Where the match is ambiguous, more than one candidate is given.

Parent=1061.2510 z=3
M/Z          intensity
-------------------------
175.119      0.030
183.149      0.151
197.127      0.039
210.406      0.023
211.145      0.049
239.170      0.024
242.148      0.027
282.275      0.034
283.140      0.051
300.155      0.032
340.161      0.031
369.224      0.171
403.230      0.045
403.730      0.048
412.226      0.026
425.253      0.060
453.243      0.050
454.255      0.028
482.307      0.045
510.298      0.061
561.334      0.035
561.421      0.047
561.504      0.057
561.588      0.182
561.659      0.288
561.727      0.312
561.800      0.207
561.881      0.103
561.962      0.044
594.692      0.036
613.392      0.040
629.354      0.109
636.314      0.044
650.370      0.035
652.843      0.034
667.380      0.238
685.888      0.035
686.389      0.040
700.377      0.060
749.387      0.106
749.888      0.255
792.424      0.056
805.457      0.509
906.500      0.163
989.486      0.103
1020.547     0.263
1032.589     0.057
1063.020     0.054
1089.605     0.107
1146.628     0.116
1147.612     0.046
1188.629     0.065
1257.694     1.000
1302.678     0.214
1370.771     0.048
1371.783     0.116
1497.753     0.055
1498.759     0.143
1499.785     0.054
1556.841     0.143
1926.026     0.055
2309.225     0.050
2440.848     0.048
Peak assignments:
* 175.119 = y1
* 183.149 = PL-CO internal
* 211.145 = PL internal
* 242.148 = LQ internal
* 283.140 = QPG internal
* 300.155 = LGE internal
* 340.161 = PAGGG internal
* 369.224 = y3
* 403.230 = y7++
* 453.243 = PAGGGL internal
* 482.307 = y4
* 629.354 = y13++
* 667.380 = b7
* 685.888 = y14++
* 686.389 = y14++ M+1
* 805.457 = y7
* 1020.547 = b11
* 1032.589 = y10
* 1089.605 = y11
* 1188.629 = b13
* 1257.694 = y13
* 1302.678 = b14
* 1370.771 = y14
* 1556.841 = y16
Top candidate: SPLGALQPGAQPANPLLGELPAGGGLPPELPPR
Estimated confidence: strong
Elemental formula: C144H233N39O42
Calculated mass: 3180.7295 Da
Precursor mass error: +0.5 ppm
Source protein: Ribonucleoprotein PTB-binding 1 (RAVER1, Q8IY67)
Residues: 399-431
Taxon: Homo sapiens
Observed mass: 3180.731 Da

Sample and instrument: Source species: Homo sapiens. The sample: strain: NB4; material: cells; medium: RPMI-1640; method: label-free nanoLC-MS/MS, Q Exactive, Top10 HCD. Fragmentation was done with HCD.